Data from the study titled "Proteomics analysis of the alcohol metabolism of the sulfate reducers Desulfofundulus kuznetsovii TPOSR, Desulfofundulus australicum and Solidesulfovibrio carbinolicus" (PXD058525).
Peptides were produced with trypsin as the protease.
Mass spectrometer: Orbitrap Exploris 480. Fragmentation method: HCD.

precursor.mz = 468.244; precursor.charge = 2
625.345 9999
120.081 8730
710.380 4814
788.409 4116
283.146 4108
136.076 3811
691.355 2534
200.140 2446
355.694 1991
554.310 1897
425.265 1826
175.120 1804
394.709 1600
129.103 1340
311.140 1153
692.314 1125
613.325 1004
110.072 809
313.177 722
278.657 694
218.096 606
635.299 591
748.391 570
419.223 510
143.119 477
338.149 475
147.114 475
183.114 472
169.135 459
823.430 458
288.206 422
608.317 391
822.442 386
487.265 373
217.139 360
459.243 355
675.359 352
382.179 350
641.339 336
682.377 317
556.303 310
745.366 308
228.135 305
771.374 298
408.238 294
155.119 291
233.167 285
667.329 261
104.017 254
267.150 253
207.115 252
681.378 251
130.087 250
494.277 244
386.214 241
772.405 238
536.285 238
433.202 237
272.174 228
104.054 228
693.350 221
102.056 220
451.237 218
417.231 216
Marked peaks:
  102.056 immonium E
  110.072 immonium H
  120.081 immonium F
  136.076 immonium Y
  175.120 y1
  283.146 a2
  288.206 y2
  311.140 b2
  313.177 y5^2+
  338.149 int. AEH
  382.179 b3
  408.238 y3-NH3
  425.265 y3
  459.243 parent-H2O^2+
  554.310 y4
  608.317 y5-NH3
  625.345 y5
  772.405 y6
Call: YFAEHLR (40%); YFAHELR (35%)
Measured neutral mass: 934.473 Da